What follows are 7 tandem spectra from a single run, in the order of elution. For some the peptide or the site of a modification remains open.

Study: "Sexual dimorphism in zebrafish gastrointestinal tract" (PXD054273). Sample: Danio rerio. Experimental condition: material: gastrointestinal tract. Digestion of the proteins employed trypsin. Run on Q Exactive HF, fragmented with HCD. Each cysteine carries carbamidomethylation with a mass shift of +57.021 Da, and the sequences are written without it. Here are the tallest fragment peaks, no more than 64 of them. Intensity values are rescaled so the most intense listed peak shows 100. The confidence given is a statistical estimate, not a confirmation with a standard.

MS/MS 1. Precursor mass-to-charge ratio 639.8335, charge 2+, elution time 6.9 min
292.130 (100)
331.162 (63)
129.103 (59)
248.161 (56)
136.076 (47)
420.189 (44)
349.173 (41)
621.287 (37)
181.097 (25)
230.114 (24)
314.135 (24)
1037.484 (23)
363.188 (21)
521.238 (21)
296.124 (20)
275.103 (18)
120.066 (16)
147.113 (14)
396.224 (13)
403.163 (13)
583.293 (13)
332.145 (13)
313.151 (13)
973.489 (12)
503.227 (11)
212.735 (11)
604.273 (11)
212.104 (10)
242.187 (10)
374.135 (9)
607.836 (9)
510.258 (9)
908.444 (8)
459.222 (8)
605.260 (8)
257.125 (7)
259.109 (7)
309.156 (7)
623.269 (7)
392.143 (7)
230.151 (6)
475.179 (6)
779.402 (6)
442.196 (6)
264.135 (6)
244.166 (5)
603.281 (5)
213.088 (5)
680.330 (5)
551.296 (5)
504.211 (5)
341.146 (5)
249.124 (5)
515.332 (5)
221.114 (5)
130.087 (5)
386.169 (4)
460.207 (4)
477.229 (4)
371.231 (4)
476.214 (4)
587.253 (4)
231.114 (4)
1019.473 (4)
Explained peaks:
y1 147.113
y5 680.330
y6 779.402
y7 908.444
y8 1037.484
y9^2+ 583.293
b2 242.187
b3 371.231
y1-18 129.103
y1-17 130.087
y8-64 973.489
y8-18 1019.473
y9-64^2+ 551.296
parent-64^2+ 607.836
Top candidate: LKEEVEEM(ox)KK - 90%
Precursor error: -1.0 ppm | Bond coverage: 6 of 9 | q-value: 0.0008

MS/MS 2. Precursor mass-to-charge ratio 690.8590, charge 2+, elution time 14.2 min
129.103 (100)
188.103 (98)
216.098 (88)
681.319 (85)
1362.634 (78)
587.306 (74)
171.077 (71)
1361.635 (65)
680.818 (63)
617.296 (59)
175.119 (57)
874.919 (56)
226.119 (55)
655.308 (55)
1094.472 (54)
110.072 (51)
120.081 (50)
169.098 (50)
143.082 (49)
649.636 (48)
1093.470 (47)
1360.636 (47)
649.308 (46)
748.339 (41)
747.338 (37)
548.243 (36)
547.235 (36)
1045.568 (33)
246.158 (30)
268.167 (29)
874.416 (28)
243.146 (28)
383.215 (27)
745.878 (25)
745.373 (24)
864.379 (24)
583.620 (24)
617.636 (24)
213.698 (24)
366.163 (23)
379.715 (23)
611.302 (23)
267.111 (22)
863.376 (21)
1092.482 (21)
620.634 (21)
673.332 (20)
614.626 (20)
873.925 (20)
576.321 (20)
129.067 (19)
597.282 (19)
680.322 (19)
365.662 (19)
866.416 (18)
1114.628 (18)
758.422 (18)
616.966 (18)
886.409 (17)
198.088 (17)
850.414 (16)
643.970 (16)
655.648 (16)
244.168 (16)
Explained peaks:
y10 1114.628
b2 267.111
b7 850.414
y1-18 129.103
imm(H) 110.072
Top candidate: HELLNNEPTVSK - 55%

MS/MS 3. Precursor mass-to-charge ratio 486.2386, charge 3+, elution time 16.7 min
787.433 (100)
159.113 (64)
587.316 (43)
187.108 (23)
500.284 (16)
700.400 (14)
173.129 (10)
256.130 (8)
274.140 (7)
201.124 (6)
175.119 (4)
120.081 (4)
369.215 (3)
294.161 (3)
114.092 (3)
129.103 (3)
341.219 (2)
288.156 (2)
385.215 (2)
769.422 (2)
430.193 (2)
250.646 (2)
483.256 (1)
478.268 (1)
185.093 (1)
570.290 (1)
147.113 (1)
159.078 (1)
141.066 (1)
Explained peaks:
y1 147.113
y1-18 129.103
a2 159.078
imm(F) 120.081
Top candidate: ADFSGM(ox)TEEVKVK - 60%

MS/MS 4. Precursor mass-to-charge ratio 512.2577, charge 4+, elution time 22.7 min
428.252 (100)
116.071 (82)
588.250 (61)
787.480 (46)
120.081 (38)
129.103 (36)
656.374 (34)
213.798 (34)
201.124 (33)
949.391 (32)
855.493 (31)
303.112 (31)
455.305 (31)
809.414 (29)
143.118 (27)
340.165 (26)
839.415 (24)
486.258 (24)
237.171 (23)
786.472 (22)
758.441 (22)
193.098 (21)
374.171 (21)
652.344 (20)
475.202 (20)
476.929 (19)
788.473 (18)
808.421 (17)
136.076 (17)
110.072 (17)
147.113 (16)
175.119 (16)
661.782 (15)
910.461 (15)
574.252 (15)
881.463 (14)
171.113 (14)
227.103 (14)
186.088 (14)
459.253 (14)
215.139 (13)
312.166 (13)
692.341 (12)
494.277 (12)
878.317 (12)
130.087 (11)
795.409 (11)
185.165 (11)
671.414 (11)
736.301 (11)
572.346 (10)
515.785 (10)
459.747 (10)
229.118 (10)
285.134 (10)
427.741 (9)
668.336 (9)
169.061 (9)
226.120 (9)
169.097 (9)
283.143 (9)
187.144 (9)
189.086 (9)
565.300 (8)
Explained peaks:
y1 147.113
y7 881.463
y11^2+ 668.336
b4 486.258
b7 808.421
y1-18 129.103
y1-17 130.087
b5-18 565.300
imm(H) 110.072
Top candidate: KEDLPQPNDQPIINHCK - 90%
Precursor error: +0.8 ppm | Bond coverage: 5 of 16 | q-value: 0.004

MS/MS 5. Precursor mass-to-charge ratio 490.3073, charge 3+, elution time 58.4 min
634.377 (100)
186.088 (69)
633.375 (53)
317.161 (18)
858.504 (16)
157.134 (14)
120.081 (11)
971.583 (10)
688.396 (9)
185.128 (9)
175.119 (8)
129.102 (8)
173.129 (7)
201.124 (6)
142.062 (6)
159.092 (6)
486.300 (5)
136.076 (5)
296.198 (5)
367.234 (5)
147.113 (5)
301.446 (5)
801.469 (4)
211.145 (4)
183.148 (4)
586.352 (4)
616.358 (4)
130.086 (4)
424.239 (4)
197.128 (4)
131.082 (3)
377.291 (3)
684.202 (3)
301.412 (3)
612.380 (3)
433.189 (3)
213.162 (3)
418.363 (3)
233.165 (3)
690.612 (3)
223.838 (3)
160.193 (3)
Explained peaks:
y1 147.113
y6 688.396
y7 801.469
y8 858.504
y9 971.583
y9^2+ 486.300
y11^2+ 586.352
b2 185.128
y1-18 129.102
y1-17 130.086
y12-17^2+ 634.377
a2 157.134
internal-TV-28 173.129
internal-TV 201.124
Top candidate: IAITVIGIGNEIKK - 99%
Precursor error: -1.6 ppm | Bond coverage: 7 of 13 | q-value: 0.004

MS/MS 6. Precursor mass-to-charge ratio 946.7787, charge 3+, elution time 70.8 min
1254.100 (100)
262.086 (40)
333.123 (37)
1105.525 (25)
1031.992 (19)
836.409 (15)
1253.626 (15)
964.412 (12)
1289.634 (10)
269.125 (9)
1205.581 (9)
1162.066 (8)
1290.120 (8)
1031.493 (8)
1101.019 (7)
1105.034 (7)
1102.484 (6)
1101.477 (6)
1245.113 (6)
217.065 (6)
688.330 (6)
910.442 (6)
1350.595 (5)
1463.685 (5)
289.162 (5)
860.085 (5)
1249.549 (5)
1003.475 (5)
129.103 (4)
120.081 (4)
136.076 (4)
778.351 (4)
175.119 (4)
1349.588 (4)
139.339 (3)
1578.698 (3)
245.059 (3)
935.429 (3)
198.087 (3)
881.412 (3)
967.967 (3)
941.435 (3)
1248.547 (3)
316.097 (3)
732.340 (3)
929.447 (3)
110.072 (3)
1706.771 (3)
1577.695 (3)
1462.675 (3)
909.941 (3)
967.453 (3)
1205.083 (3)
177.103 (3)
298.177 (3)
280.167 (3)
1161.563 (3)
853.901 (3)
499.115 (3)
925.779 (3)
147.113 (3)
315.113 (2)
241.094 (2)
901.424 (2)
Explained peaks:
y1 175.119
y2 289.162
y6 778.351
y8 964.412
y9 1101.477
y10 1248.547
y11 1349.588
y12 1462.675
y13 1577.695
y15^2+ 909.941
y16^2+ 967.453
y18^2+ 1031.493
y19^2+ 1105.034
y20^2+ 1161.563
y21^2+ 1205.083
b2 262.086
b3 333.123
y15-17^2+ 901.424
b2-64 198.087
b2-17 245.059
b3-64 269.125
b3-18 315.113
b3-17 316.097
b17-17^2+ 929.447
internal-PSL-18 280.167
internal-PSL 298.177
imm(H) 110.072
imm(F) 120.081
y15^2+ 13C 910.442
y9 13C 1102.484
y10 13C 1249.549
y11 13C 1350.595
y12 13C 1463.685
y13 13C 1578.698
Top candidate: M(ox)NAPSLFGADIKDLTFHGEMQTENR - 99%
Precursor error: +1.1 ppm | Bond coverage: 17 of 24 | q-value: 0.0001

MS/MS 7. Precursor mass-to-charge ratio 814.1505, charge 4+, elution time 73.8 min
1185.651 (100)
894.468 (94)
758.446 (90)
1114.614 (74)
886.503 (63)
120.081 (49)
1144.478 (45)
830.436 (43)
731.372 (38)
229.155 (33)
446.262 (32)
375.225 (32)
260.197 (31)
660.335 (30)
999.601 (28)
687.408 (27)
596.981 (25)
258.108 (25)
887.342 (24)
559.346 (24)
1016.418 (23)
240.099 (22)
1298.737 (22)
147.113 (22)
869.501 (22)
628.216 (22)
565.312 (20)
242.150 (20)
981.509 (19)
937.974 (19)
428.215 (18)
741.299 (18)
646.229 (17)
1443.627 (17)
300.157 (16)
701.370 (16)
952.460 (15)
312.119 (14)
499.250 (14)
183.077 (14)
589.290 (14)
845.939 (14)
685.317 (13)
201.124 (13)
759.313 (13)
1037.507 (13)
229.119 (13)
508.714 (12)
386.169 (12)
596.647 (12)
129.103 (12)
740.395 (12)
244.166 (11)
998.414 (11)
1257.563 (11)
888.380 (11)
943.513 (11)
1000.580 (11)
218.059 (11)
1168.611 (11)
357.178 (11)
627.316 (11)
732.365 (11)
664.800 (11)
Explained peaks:
y1 147.113
y2 244.166
y5 565.312
y8 952.460
y14^2+ 845.939
y15^2+ 894.468
y15^3+ 596.647
y16^2+ 937.974
y17^2+ 981.509
b2 218.059
y1-18 129.103
imm(F) 120.081
y15^3+ 13C 596.981
Top candidate: GCQGSVLSFVEQSSPPQTWLLYSHPSHPK - 90%
Precursor error: +2.0 ppm | Bond coverage: 9 of 28 | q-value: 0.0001